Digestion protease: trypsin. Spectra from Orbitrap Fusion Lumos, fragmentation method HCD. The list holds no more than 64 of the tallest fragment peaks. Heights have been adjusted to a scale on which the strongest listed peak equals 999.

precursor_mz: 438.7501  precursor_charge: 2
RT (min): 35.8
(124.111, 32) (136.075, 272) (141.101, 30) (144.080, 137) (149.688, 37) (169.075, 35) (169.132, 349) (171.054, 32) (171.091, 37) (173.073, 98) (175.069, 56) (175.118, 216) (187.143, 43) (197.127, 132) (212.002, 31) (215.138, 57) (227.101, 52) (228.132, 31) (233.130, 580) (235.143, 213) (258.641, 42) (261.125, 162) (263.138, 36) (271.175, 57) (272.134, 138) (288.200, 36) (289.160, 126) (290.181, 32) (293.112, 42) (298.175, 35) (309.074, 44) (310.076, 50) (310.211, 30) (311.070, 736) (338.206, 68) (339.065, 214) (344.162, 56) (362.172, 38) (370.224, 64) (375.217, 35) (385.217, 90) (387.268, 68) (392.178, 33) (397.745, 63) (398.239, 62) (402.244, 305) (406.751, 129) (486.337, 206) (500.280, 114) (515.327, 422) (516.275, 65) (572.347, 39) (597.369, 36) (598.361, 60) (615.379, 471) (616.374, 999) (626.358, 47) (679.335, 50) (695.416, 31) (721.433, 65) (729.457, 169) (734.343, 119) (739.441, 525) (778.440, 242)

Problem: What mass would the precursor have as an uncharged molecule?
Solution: The neutral mass is 875.486 Da, from (m/z − 1.00728) × 2.

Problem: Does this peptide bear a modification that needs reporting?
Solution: Yes. On the peptide: oxidation on M1.

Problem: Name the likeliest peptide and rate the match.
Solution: M[+15.9949]LTLLNR (0.99)

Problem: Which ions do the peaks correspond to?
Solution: 616.374 = y5 | 233.130 = a2 | 515.327 = y4 | 402.244 = y3 | 175.118 = y1 | 729.457 = y6 | 261.125 = b2 | 272.134 = y2-17 | 197.127 = b2-64 | 406.751 = prec-64^2+ | 289.160 = y2 | 385.217 = y3-17 | 598.361 = y5-18 | 344.162 = b3-18 | 362.172 = b3 | 298.175 = b3-64

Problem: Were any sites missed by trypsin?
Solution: Missed sites: 0.

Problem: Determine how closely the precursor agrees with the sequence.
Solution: Taking 438.7522 as the calculated m/z, the error equals -4.8 ppm.